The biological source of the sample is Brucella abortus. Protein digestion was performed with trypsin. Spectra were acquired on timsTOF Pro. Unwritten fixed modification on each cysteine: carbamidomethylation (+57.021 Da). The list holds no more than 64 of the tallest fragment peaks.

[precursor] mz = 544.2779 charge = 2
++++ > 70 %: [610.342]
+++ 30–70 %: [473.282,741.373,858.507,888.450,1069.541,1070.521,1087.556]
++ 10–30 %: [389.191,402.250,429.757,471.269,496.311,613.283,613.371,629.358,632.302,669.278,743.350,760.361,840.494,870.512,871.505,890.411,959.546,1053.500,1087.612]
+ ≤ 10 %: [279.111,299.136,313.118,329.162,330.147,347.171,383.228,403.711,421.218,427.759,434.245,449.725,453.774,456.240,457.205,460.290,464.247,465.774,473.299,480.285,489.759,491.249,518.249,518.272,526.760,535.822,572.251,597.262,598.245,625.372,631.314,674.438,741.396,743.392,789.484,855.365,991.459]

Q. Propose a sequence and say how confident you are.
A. QAFMHAINR
Reliability: confident

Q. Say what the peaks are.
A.
mz,ion
402.250,y3
473.282,y4
610.342,y5
888.450,y7
347.171,b3
329.162,b3-H2O
330.147,b3-NH3
597.262,b5-H2O
598.245,b5-NH3
299.136,b5-H2O++
669.278,b6-NH3